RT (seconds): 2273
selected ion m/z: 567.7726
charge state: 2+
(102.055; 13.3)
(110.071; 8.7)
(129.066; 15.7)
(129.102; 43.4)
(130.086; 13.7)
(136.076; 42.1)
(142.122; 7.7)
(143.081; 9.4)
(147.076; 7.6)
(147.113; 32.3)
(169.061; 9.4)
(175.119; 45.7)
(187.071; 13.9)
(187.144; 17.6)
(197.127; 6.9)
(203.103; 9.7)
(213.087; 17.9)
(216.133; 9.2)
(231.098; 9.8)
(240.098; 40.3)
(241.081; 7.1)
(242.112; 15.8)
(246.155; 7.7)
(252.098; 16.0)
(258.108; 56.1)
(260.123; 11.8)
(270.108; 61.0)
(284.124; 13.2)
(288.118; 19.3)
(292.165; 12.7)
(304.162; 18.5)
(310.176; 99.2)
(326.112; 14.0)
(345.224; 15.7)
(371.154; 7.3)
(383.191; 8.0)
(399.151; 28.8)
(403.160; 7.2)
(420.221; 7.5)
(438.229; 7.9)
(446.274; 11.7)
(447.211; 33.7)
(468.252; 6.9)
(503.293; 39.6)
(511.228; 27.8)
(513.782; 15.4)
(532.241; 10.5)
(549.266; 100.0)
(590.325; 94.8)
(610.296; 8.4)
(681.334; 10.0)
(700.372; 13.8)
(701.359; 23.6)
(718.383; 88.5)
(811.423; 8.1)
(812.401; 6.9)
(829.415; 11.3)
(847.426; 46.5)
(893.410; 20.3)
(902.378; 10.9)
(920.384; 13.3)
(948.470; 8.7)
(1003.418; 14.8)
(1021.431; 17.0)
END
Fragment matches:
  175.12 y1
  345.22 y3
  446.27 y4
  503.29 y5
  590.33 y6
  718.38 y7
  847.43 y8
  948.47 y9
  187.07 b2
  288.12 b3
  700.37 y7-H2O
  701.36 y7-NH3
  829.42 y8-H2O
  169.06 b2-H2O
  270.11 b3-H2O
  399.15 b4-H2O
  260.12 a3
  102.06 immonium E
Call: [Formyl]-SATEQSGTGIR
Estimated probability: 0.75
Runners-up: S[Formyl]ATEQSGTGIR (0.15)
The site of the modification is ambiguous.
Measured neutral mass: 1133.531 Da

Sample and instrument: The sample material stems from Mus musculus. The sample: genotype: wild type; material: heart; extract: integral membrane fraction (carbonate-extracted); time: adult. Cleaved with trypsin.